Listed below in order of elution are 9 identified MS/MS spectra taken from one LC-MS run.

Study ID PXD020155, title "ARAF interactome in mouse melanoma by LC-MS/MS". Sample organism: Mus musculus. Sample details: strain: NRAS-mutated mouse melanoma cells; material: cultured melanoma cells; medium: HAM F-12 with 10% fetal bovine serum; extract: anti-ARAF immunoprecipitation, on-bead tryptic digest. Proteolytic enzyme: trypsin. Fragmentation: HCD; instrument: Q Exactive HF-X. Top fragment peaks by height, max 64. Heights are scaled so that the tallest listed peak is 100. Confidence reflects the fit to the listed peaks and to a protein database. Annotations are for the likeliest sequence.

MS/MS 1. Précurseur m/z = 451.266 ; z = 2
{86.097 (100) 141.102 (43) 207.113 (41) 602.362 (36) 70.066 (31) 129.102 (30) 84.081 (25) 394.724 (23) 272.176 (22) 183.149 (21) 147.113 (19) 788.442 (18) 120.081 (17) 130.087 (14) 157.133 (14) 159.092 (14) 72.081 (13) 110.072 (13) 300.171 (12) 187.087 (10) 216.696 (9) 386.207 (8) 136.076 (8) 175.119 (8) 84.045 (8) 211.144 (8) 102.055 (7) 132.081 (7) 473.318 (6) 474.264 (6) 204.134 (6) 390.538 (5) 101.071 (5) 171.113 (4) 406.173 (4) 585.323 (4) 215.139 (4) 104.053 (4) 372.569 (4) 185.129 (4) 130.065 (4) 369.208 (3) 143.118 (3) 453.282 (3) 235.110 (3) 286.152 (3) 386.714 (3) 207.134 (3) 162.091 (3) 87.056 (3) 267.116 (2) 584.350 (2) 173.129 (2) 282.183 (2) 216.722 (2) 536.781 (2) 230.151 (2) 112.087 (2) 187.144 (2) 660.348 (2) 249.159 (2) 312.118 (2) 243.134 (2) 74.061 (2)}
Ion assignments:
- 147.113: y1 +K
- 204.134: y2 +G
- 473.318: y4 +RL
- 602.362: y5 +E
- 788.442: y6 +W
- 394.724: y6^2+
- 300.171: b2 +LW
- 129.102: y1-H2O
- 130.087: y1-NH3
- 584.350: y5-H2O
- 386.207: y6-NH3^2+
- 369.208: b6-H2O^2+
- 272.176: a2
- 143.118: int LG-CO
- 171.113: int LG
- 286.152: int ER
- 84.045: immonium E-H2O
- 84.081: immonium K-NH3
- 86.097: immonium L/I
- 102.055: immonium E
- 112.087: immonium R-NH3
- 159.092: immonium W
Ranking:
  LWERLGK: 0.99
Cleavages seen: 5 of 6
Order not shown by the fragments: R4-L5

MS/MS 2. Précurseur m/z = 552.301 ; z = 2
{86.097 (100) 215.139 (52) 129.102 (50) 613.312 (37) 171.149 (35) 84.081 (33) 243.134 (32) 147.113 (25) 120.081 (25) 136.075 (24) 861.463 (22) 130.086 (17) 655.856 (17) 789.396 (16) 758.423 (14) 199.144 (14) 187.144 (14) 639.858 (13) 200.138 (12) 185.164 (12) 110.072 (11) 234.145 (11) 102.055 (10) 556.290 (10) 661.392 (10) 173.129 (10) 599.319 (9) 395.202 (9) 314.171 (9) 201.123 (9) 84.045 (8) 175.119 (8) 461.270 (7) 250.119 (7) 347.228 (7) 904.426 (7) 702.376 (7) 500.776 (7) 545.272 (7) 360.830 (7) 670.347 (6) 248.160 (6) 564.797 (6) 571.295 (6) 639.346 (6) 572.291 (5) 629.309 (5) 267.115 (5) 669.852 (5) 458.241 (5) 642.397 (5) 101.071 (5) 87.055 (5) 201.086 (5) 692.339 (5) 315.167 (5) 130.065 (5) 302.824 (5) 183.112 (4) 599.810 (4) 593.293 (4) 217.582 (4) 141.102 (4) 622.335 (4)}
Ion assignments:
- 147.113: y1 +K
- 234.145: y2 +S
- 347.228: y3 +I
- 461.270: y4 +N
- 661.392: y6 +SL
- 861.463: y8 +AE
- 243.134: b2 +LE
- 314.171: b3 +A
- 129.102: y1-H2O
- 130.086: y1-NH3
- 215.139: a2
- 315.167: int SLN
- 84.045: immonium E-H2O
- 84.081: immonium K-NH3
- 86.097: immonium L/I
- 87.055: immonium N
- 102.055: immonium E
Ranking:
  LEAESLNISK: 0.99
Cleavages seen: 7 of 9
Order not shown by the fragments: L1-E2, S5-L6

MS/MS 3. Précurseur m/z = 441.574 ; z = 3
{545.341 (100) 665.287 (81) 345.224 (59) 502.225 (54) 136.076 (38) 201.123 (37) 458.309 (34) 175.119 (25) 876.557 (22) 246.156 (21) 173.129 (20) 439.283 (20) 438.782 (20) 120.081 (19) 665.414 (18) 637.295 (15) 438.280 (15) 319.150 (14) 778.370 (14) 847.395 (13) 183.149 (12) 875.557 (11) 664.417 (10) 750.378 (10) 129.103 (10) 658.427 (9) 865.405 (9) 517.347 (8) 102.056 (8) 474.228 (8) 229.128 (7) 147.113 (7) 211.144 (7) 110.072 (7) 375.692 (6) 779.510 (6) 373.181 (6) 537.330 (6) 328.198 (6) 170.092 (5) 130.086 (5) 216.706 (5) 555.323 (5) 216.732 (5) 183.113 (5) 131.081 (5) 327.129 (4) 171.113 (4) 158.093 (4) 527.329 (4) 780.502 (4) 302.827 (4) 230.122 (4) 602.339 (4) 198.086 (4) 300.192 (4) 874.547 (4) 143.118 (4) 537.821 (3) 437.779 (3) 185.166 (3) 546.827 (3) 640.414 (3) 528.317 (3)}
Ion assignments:
- 175.119: y1 +R
- 246.156: y2 +A
- 345.224: y3 +V
- 458.309: y4 +L
- 545.341: y5 +S
- 658.427: y6 +L
- 373.181: b3 +TRD
- 502.225: b4 +E
- 665.287: b5 +Y
- 778.370: b6 +L
- 865.405: b7 +S
- 158.093: y1-NH3
- 229.128: y2-NH3
- 328.198: y3-NH3
- 527.329: y5-H2O
- 528.317: y5-NH3
- 640.414: y6-H2O
- 847.395: b7-H2O
- 474.228: a4
- 637.295: a5
- 750.378: a6
- 143.118: int VA-CO
- 171.113: int VA
- 173.129: int LS-CO
- 183.113: int LS-H2O
- 201.123: int LS
- 300.192: int SLV
- 102.056: immonium E
- 136.076: immonium Y
Ranking:
  TRDEYLSLVAR: 0.99
Cleavages seen: 8 of 10
Order not shown by the fragments: T1-D3

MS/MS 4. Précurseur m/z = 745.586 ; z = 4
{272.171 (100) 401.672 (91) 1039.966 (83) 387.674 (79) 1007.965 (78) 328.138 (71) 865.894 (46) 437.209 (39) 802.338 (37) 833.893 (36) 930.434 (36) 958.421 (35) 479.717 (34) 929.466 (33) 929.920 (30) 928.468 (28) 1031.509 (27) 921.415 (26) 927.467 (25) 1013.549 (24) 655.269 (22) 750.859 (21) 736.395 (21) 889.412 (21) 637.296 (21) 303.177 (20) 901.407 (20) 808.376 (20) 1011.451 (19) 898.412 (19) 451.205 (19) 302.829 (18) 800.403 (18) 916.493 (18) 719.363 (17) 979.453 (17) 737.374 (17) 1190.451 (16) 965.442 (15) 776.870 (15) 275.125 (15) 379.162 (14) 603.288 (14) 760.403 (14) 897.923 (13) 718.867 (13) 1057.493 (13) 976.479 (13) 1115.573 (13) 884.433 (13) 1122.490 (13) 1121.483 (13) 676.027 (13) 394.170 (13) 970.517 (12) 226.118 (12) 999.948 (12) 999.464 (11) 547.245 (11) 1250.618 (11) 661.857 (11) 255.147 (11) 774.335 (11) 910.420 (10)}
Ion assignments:
- 637.296: y9^2+
- 750.859: y11^2+ +NL
- 808.376: y12^2+ +D
- 865.894: y13^2+ +D
- 929.920: y14^2+ +Q
- 1011.451: y15^2+ +Y
- 1039.966: y16^2+ +G
- 275.125: b2 +HH
- 655.269: b5 +HEN
- 328.138: b5^2+
- 802.338: b6 +F
- 401.672: b6^2+
- 901.407: b7 +V
- 451.205: b7^2+
- 958.421: b8 +G
- 479.717: b8^2+
- 1121.483: b9 +Y
- 737.374: y5-NH3
- 718.867: y11-CH4SO^2+
- 833.893: y13-CH4SO^2+
- 897.923: y14-CH4SO^2+
- 921.415: y14-NH3^2+
- 979.453: y15-CH4SO^2+
- 1007.965: y16-CH4SO^2+
- 394.170: b3-H2O
- 930.434: a8
- 719.363: y11-CH4SO^2+ M+1
- 1122.490: b9 M+1
Ranking:
  HHHENFVGYQDDNLFQDEM[+15.9949]RYLR: 0.90
Cleavages seen: 10 of 22
Order not shown by the fragments: H3-N5, N13-L14, F15-R23

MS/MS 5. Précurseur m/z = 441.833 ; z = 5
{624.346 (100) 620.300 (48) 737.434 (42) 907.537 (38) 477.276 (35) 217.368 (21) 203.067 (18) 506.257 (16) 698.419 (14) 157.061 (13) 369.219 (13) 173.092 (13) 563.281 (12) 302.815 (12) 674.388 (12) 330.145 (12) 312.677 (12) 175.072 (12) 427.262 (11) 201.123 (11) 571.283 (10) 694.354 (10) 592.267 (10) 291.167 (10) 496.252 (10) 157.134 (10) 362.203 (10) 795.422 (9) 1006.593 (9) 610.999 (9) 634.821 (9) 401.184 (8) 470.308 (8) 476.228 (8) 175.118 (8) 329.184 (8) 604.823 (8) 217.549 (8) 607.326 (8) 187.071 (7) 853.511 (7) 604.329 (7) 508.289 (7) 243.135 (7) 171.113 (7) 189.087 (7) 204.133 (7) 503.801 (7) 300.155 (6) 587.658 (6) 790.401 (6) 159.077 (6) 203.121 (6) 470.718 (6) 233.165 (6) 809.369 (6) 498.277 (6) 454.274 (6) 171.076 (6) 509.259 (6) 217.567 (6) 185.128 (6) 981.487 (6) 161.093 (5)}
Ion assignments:
- 477.276: y4
- 624.346: y5 +F
- 312.677: y5^2+
- 737.434: y6 +I
- 369.219: y6^2+
- 907.537: y8 +GI
- 454.274: y8^2+
- 1006.593: y9 +V
- 503.801: y9^2+
- 610.999: y16^3+
- 173.092: b2 +AT
- 607.326: y5-NH3
- 300.155: int ADL
- 508.289: int LKEH
Ranking:
  ATSDADLKEHMVGIIFSRSK: 0.90
Cleavages seen: 7 of 19
Order not shown by the fragments: A1-T2, S3-D4, A5-M11, G13-I14, S17-K20

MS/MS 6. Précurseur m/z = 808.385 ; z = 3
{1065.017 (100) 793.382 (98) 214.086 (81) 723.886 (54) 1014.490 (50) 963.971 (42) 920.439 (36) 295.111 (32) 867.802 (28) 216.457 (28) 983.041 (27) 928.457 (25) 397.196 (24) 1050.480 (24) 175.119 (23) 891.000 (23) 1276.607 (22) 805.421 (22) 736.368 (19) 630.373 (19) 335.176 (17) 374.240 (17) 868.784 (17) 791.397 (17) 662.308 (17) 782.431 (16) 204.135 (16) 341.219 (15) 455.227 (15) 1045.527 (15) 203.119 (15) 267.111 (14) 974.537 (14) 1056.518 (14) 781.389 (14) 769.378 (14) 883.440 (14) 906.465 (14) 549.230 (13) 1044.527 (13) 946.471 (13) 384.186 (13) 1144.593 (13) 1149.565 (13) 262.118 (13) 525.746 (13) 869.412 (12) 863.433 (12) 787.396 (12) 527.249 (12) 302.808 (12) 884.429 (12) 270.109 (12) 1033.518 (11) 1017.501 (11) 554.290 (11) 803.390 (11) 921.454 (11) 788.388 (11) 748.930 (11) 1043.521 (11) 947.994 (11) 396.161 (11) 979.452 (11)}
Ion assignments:
- 175.119: y1 +R
- 793.382: y7
- 397.196: y7^2+
- 906.465: y8 +I
- 723.886: y13^2+
- 928.457: y16^2+ +MYD
- 963.971: y17^2+ +A
- 1014.490: y18^2+ +T
- 1065.017: y19^2+ +T
- 295.111: b2 +FM[+15.9949]
- 396.161: b3 +T
- 1056.518: y19-NH3^2+
- 267.111: a2
Ranking:
  FM[+15.9949]TTAMYDAREAIIPGSVYDR: 0.90
Cleavages seen: 8 of 20
Order not shown by the fragments: F1-M2, M6-D8, A9-I13, P15-D20

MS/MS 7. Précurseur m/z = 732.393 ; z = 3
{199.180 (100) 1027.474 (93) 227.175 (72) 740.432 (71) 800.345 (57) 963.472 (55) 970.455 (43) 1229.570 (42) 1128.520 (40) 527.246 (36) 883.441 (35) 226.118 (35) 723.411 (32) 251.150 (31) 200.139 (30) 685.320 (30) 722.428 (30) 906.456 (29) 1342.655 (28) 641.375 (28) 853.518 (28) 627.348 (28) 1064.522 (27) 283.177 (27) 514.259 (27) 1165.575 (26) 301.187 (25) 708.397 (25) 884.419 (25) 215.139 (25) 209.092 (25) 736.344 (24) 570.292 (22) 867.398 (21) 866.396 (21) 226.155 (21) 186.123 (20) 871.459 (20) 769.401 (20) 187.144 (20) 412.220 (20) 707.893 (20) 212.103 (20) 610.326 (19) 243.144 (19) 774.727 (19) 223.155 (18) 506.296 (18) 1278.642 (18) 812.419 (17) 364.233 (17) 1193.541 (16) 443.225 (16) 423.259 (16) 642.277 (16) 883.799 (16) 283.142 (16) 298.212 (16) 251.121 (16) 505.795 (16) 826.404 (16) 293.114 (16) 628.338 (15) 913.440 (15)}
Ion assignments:
- 423.259: y3 +YLK
- 570.292: y4 +M[+15.9949]
- 685.320: y5 +D
- 800.345: y6 +D
- 913.440: y7 +I
- 970.455: y8 +G
- 1027.474: y9 +G
- 1128.520: y10 +T
- 1229.570: y11 +T
- 1342.655: y12 +L
- 227.175: b2 +IL
- 298.212: b3 +A
- 740.432: b8
- 853.518: b9 +I
- 506.296: y4-CH4SO
- 906.456: y8-CH4SO
- 963.472: y9-CH4SO
- 1064.522: y10-CH4SO
- 1165.575: y11-CH4SO
- 769.401: y14-NH3^2+
- 826.404: y15-NH3^2+
- 722.428: b8-H2O
- 723.411: b8-NH3
- 199.180: a2
- 187.144: int LT-CO
- 215.139: int LT
Ranking:
  ILATGANVILTTGGIDDM[+15.9949]YLK: 0.99
Cleavages seen: 13 of 20
Order not shown by the fragments: T4-V8, Y19-K21

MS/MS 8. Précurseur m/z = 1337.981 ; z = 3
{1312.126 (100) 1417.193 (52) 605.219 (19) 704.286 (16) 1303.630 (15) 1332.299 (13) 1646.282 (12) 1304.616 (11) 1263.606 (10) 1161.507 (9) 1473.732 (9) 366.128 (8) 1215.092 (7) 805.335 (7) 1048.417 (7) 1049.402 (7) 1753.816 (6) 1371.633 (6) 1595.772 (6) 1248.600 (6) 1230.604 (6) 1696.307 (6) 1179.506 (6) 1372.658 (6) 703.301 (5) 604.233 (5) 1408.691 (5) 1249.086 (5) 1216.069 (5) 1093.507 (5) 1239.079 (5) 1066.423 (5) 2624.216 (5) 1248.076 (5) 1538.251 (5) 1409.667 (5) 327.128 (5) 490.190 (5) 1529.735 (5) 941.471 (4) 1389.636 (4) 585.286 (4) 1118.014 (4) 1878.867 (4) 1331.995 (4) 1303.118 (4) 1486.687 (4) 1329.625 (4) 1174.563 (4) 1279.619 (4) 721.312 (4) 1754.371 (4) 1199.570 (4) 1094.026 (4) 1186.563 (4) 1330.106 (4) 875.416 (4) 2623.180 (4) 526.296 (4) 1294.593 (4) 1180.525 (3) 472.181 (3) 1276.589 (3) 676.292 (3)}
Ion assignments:
- 526.296: y4
- 1186.563: y19^2+
- 1215.092: y20^2+ +G
- 1263.606: y21^2+ +P
- 1312.126: y22^2+ +P
- 1417.193: y24^2+ +PL
- 1473.732: y25^2+ +L
- 1538.251: y26^2+ +E
- 1595.772: y27^2+ +D
- 1646.282: y28^2+ +T
- 721.312: b6
- 1066.423: b9 +TDE
- 1179.506: b10 +L
- 1389.636: b12 +PL
- 1486.687: b13 +P
- 1303.118: y22-H2O^2+
- 1303.630: y22-NH3^2+
- 1408.691: y24-NH3^2+
- 1529.735: y26-NH3^2+
- 327.128: b3-NH3
- 490.190: b4-NH3
- 604.233: b5-H2O
- 605.219: b5-NH3
- 703.301: b6-H2O
- 704.286: b6-NH3
- 805.335: b7-NH3
- 1048.417: b9-H2O
- 1049.402: b9-NH3
- 1161.507: b10-H2O
- 1371.633: b12-H2O
- 1332.299: precursor-NH3^3+
- 366.128: int SYD
Ranking:
  QQSYDVTDELPLPPGWEMTFTATGQRYFLNHIEK: 0.90
Cleavages seen: 10 of 33
Order not shown by the fragments: Q1-V6, P11-L12, W16-N30, H31-K34

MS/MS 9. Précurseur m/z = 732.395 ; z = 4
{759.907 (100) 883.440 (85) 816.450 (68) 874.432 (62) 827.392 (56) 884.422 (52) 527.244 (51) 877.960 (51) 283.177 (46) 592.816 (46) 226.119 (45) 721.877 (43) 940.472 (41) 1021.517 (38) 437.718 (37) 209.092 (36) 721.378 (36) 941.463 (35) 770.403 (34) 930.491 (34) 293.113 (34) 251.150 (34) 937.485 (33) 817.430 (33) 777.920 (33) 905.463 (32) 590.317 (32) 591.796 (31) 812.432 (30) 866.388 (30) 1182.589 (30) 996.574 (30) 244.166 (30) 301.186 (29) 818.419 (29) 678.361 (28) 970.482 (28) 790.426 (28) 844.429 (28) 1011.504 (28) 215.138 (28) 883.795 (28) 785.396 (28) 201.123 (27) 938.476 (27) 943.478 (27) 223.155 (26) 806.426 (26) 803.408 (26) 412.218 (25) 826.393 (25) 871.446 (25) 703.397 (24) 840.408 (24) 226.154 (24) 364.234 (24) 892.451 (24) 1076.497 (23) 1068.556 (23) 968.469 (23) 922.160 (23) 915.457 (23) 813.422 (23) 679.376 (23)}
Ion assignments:
- 996.574: y8
- 678.361: y11^2+ +EVM
- 759.907: y12^2+ +Y
- 816.450: y13^2+ +L
- 827.392: b7
- 940.472: b8 +L
- 1068.556: b9 +Q
- 1182.589: b10 +N
- 591.796: b10^2+
- 770.403: b19^3+
- 301.186: y5-NH3^2+
Ranking:
  VDAYHLQLQNLLYEVMHLQKEITK: 0.90
Cleavages seen: 9 of 23
Order not shown by the fragments: V1-Q7, E14-M16, H17-Q19, K20-K24